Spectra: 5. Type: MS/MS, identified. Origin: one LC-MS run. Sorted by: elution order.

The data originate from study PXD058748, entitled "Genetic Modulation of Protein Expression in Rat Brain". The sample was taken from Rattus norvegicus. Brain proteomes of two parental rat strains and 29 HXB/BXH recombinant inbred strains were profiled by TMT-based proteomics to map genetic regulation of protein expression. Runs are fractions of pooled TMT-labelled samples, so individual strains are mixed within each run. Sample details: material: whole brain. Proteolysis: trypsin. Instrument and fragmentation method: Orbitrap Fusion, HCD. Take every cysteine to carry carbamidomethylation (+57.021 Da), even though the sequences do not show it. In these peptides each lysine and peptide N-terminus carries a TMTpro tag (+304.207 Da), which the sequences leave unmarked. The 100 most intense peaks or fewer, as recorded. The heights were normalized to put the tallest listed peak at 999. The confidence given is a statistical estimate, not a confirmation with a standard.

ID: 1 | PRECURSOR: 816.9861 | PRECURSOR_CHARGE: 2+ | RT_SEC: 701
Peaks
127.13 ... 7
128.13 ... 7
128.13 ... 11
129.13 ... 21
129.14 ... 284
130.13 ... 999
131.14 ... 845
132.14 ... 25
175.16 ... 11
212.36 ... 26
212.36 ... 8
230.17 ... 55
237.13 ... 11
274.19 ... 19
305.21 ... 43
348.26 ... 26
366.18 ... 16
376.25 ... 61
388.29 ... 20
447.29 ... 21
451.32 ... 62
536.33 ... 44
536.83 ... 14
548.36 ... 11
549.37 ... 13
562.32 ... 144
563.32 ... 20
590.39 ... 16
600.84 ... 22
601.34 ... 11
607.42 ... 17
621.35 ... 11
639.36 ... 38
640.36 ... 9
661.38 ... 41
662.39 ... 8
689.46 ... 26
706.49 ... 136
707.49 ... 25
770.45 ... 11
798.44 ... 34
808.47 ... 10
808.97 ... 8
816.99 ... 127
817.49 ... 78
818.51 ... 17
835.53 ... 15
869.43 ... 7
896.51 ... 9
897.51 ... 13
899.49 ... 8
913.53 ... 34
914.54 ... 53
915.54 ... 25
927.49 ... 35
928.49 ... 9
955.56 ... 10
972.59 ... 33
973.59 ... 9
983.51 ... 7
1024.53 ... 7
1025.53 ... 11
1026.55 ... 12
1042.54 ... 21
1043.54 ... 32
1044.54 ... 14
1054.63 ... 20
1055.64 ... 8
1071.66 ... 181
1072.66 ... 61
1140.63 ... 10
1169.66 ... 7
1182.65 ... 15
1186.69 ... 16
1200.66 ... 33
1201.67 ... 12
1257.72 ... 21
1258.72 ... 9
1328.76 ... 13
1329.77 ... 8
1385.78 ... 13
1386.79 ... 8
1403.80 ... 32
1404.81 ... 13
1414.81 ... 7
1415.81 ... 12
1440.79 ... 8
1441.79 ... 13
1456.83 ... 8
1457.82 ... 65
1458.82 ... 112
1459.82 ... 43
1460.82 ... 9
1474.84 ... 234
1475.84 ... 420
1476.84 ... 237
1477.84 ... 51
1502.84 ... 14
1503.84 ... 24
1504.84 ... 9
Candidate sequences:
1. AADVHEVRK, probability 0.99
Formula: C59[13C]14H123N17[15N]4O20; Explained intensity: 66%; Bond coverage: 8 of 8; Observed mass: 1631.958 Da; Order not fixed by the main ion series: none
Annotated peaks: 127.13 = reporter ion, 128.13 = reporter ion, 128.13 = reporter ion, 129.13 = reporter ion, 129.14 = reporter ion, 130.13 = reporter ion, 131.14 = reporter ion, 132.14 = reporter ion, 305.21 = intact tag, 348.26 = a(1), 366.18 = internal-VHE, 376.25 = b(1), 447.29 = b(2), 451.32 = y(1), 536.33 = y(6) 2+, 536.83 = y(6) 2+ M+1, 562.32 = b(3), 563.32 = b(3) M+1, 590.39 = y(2)-NH3, 607.42 = y(2), 661.38 = b(4), 662.39 = b(4) M+1, 689.46 = y(3)-NH3, 706.49 = y(3), 707.49 = y(3) M+1, 770.45 = a(5), 798.44 = b(5), 808.47 = precursor-NH3 2+, 808.97 = precursor-NH3 2+ M+1, 816.99 = precursor 2+, 817.49 = precursor 2+ M+1, 835.53 = y(4), 899.49 = a(6), 927.49 = b(6), 928.49 = b(6) M+1, 955.56 = y(5)-NH3, 972.59 = y(5), 973.59 = y(5) M+1, 1026.55 = b(7), 1054.63 = y(6)-NH3, 1055.64 = y(6)-NH3 M+1, 1071.66 = y(6), 1072.66 = y(6) M+1, 1169.66 = y(7)-NH3, 1182.65 = b(8), 1186.69 = y(7), 1257.72 = y(8), 1258.72 = y(8) M+1

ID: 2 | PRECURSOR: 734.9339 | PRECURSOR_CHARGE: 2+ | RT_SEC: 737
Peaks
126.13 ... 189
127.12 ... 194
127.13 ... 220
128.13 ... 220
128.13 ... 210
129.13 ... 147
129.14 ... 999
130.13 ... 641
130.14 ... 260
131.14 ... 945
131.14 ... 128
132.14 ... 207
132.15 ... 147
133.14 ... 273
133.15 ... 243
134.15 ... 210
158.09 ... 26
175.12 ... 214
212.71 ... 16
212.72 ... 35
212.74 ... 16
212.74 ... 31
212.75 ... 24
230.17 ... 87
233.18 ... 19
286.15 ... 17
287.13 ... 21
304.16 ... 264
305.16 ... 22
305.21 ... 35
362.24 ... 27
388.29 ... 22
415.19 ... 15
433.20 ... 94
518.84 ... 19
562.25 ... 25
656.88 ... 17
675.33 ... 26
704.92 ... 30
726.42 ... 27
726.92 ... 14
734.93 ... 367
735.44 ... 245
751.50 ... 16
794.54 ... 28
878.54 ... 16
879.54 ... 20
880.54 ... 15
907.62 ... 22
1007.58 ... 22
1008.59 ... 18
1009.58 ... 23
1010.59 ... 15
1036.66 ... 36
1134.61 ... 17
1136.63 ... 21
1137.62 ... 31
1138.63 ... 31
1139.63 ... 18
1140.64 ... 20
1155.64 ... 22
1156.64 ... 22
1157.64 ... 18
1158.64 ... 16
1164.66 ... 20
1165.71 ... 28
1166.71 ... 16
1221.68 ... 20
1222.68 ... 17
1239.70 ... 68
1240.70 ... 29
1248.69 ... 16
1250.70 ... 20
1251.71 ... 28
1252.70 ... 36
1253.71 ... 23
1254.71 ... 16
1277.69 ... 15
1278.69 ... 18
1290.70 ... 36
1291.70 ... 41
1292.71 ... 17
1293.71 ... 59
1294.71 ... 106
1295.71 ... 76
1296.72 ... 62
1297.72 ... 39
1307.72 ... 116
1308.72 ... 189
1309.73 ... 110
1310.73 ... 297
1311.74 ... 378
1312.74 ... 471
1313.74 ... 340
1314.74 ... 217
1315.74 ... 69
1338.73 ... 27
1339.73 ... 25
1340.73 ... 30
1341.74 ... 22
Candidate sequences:
1. GKLEEER, probability 0.99
Formula: C51[13C]14H111N13[15N]4O20; Explained intensity: 65%; Bond coverage: 6 of 6; Observed mass: 1467.853 Da; Order not fixed by the main ion series: none
Annotated peaks: 126.13 = reporter ion, 127.12 = reporter ion, 127.13 = reporter ion, 128.13 = reporter ion, 128.13 = reporter ion, 129.13 = reporter ion, 129.14 = reporter ion, 130.13 = reporter ion, 130.14 = reporter ion, 131.14 = reporter ion, 131.14 = reporter ion, 132.14 = reporter ion, 132.15 = reporter ion, 133.14 = reporter ion, 133.15 = reporter ion, 134.15 = reporter ion, 158.09 = y(1)-NH3, 175.12 = y(1), 286.15 = y(2)-H2O, 287.13 = y(2)-NH3, 304.16 = y(2), 305.16 = y(2) M+1, 305.21 = intact tag, 362.24 = b(1), 415.19 = y(3)-H2O, 433.20 = y(3), 518.84 = b(4) 2+, 562.25 = y(4), 675.33 = y(5), 726.42 = precursor-NH3 2+, 726.92 = precursor-NH3 2+ M+1, 734.93 = precursor 2+, 735.44 = precursor 2+ M+1, 794.54 = b(2), 907.62 = b(3), 1036.66 = b(4), 1165.71 = b(5), 1166.71 = b(5) M+1

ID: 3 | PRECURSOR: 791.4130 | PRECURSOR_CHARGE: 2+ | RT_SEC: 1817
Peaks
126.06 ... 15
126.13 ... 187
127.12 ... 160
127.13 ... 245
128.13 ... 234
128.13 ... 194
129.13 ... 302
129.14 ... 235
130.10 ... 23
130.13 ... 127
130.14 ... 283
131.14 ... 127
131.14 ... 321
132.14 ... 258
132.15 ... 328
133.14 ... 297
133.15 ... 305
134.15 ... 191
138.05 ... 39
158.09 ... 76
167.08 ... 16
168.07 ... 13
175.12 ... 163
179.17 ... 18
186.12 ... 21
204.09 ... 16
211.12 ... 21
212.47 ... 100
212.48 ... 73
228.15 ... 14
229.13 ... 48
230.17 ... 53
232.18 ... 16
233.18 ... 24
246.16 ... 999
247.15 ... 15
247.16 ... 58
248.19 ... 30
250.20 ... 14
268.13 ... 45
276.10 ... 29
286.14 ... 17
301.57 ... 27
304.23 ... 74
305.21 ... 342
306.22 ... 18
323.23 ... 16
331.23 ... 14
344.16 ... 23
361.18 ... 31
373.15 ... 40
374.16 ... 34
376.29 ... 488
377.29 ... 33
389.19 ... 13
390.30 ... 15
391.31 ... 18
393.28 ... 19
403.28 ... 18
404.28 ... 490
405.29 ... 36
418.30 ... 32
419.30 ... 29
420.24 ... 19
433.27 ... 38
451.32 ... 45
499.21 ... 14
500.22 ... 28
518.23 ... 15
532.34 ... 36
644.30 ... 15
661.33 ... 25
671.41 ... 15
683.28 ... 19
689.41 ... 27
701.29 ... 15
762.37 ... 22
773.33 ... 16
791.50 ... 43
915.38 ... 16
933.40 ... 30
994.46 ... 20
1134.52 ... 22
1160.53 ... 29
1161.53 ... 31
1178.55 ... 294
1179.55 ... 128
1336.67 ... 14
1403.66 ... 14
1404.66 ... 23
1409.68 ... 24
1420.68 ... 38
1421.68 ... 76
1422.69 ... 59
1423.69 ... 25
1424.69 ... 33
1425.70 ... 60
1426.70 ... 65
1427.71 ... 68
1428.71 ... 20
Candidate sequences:
1. VPSTMTGSGVDAR, probability 0.99
Formula: C59[13C]7H113N17[15N]2O23S; Explained intensity: 81%; Bond coverage: 8 of 12; Observed mass: 1580.811 Da; Order not fixed by the main ion series: P2-S3, G7-V10
Annotated peaks: 126.13 = reporter ion, 127.12 = reporter ion, 127.13 = reporter ion, 128.13 = reporter ion, 128.13 = reporter ion, 129.13 = reporter ion, 129.14 = reporter ion, 130.13 = reporter ion, 130.14 = reporter ion, 131.14 = reporter ion, 131.14 = reporter ion, 132.14 = reporter ion, 132.15 = reporter ion, 133.14 = reporter ion, 133.15 = reporter ion, 134.15 = reporter ion, 158.09 = y(1)-NH3, 175.12 = y(1), 228.15 = y(2)-H2O, 229.13 = y(2)-NH3, 246.16 = y(2), 247.16 = y(2) M+1, 268.13 = internal-PST-H2O, 286.14 = internal-PST, 305.21 = intact tag, 306.22 = intact tag M+1, 344.16 = y(3)-NH3, 361.18 = y(3), 376.29 = a(1), 377.29 = a(1) M+1, 404.28 = b(1), 405.29 = b(1) M+1, 518.23 = internal-PSTMT, 644.30 = y(7)-NH3, 661.33 = y(7), 671.41 = b(4)-H2O, 689.41 = b(4), 762.37 = y(8), 994.46 = y(10), 1160.53 = y(12)-H2O, 1161.53 = y(12)-NH3, 1178.55 = y(12), 1179.55 = y(12) M+1, 1336.67 = b(11)

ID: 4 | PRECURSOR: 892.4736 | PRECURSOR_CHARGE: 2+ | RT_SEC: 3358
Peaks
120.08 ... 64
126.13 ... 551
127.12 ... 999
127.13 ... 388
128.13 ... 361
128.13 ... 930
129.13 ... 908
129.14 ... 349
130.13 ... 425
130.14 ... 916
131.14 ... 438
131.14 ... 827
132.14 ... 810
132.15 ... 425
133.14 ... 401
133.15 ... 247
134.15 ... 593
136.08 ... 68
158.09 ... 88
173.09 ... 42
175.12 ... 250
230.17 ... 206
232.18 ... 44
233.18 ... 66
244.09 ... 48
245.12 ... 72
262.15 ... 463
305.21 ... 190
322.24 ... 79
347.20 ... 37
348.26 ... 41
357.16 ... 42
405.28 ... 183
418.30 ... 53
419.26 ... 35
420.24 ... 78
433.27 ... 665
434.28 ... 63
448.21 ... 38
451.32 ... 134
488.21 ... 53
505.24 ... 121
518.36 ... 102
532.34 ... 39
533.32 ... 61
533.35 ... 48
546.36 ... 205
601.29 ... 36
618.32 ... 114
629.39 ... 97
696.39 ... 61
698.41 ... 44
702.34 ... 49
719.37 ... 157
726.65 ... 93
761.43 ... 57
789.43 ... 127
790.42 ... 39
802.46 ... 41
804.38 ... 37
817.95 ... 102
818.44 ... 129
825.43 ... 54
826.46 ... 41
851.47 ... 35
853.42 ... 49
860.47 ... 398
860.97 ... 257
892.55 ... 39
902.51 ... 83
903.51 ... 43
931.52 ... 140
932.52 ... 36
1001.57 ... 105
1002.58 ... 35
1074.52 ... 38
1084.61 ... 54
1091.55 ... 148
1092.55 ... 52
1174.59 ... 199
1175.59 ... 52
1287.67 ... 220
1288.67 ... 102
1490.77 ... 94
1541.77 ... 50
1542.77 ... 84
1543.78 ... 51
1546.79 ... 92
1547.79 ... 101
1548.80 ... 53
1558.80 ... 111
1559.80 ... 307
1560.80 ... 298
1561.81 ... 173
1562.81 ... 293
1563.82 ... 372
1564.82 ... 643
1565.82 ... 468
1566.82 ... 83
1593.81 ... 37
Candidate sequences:
1. QLM[Oxidation]CIVTLGGESR, probability 0.99
Formula: C68[13C]7H131N19[15N]2O24S2; Explained intensity: 75%; Bond coverage: 11 of 12; Protein: Intercellular adhesion molecule 5 (Icam5, D4A435); Observed mass: 1782.933 Da; Order not fixed by the main ion series: G10-E11
Annotated peaks: 126.13 = reporter ion, 127.12 = reporter ion, 127.13 = reporter ion, 128.13 = reporter ion, 128.13 = reporter ion, 129.13 = reporter ion, 129.14 = reporter ion, 130.13 = reporter ion, 130.14 = reporter ion, 131.14 = reporter ion, 131.14 = reporter ion, 132.14 = reporter ion, 132.15 = reporter ion, 133.14 = reporter ion, 133.15 = reporter ion, 134.15 = reporter ion, 158.09 = y(1)-NH3, 175.12 = y(1), 244.09 = internal-GGE, 245.12 = y(2)-NH3, 262.15 = y(2), 305.21 = intact tag, 405.28 = a(1), 433.27 = b(1), 434.28 = b(1) M+1, 448.21 = y(4), 488.21 = y(5)-NH3, 505.24 = y(5), 518.36 = a(2), 546.36 = b(2), 601.29 = y(6)-NH3, 618.32 = y(6), 629.39 = b(3)-CH4SO, 702.34 = y(7)-NH3, 719.37 = y(7), 789.43 = b(4)-CH4SO, 790.42 = b(4)-CH4SO M+1, 818.44 = y(8), 825.43 = a(4), 853.42 = b(4), 860.47 = precursor-CH4SO 2+, 860.97 = precursor-CH4SO 2+ M+1, 902.51 = b(5)-CH4SO, 903.51 = b(5)-CH4SO M+1, 931.52 = y(9), 932.52 = y(9) M+1, 1001.57 = b(6)-CH4SO, 1002.58 = b(6)-CH4SO M+1, 1074.52 = y(10)-NH3, 1091.55 = y(10), 1092.55 = y(10) M+1, 1174.59 = y(11)-CH4SO, 1175.59 = y(11)-CH4SO M+1, 1287.67 = y(12)-CH4SO, 1288.67 = y(12)-CH4SO M+1

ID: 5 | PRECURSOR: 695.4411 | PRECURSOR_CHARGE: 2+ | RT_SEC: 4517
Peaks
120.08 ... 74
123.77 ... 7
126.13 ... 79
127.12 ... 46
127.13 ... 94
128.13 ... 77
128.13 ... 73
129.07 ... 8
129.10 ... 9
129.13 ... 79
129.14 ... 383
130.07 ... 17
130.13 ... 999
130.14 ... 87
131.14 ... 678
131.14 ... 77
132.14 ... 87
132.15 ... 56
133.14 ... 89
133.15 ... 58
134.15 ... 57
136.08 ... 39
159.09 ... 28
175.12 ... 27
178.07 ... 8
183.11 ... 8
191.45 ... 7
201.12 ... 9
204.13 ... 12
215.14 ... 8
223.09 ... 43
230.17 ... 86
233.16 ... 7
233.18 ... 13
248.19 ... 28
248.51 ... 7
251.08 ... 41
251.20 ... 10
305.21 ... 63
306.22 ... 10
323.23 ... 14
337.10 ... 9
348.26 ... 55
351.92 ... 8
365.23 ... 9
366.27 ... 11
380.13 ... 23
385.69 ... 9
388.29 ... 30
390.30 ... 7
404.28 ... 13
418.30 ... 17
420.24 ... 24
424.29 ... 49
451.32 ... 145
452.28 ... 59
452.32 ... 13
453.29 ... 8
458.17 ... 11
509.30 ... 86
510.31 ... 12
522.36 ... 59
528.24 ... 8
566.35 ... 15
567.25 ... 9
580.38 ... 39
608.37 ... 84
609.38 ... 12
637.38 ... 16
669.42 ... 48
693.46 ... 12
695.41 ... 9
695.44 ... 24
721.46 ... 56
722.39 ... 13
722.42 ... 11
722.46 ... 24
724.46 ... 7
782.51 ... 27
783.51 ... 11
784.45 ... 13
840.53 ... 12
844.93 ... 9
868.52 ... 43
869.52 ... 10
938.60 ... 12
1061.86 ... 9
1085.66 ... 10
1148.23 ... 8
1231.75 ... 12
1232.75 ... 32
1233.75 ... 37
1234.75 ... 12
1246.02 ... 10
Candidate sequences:
1. FGVLFAK, probability 0.99
Formula: C56[13C]14H110N10[15N]4O14; Explained intensity: 82%; Bond coverage: 6 of 6; Observed mass: 1388.868 Da; Order not fixed by the main ion series: none
Annotated peaks: 120.08 = imm. F, 126.13 = reporter ion, 127.12 = reporter ion, 127.13 = reporter ion, 128.13 = reporter ion, 128.13 = reporter ion, 129.13 = reporter ion, 129.14 = reporter ion, 130.13 = reporter ion, 130.14 = reporter ion, 131.14 = reporter ion, 131.14 = reporter ion, 132.14 = reporter ion, 132.15 = reporter ion, 133.14 = reporter ion, 133.15 = reporter ion, 134.15 = reporter ion, 305.21 = intact tag, 306.22 = intact tag M+1, 424.29 = a(1), 451.32 = y(1), 452.28 = b(1), 452.32 = y(1) M+1, 453.29 = b(1) M+1, 509.30 = b(2), 510.31 = b(2) M+1, 522.36 = y(2), 580.38 = a(3), 608.37 = b(3), 609.38 = b(3) M+1, 669.42 = y(3), 693.46 = a(4), 695.44 = precursor 2+, 721.46 = b(4), 722.46 = b(4) M+1, 782.51 = y(4), 783.51 = y(4) M+1, 840.53 = a(5), 868.52 = b(5), 869.52 = b(5) M+1, 938.60 = y(6)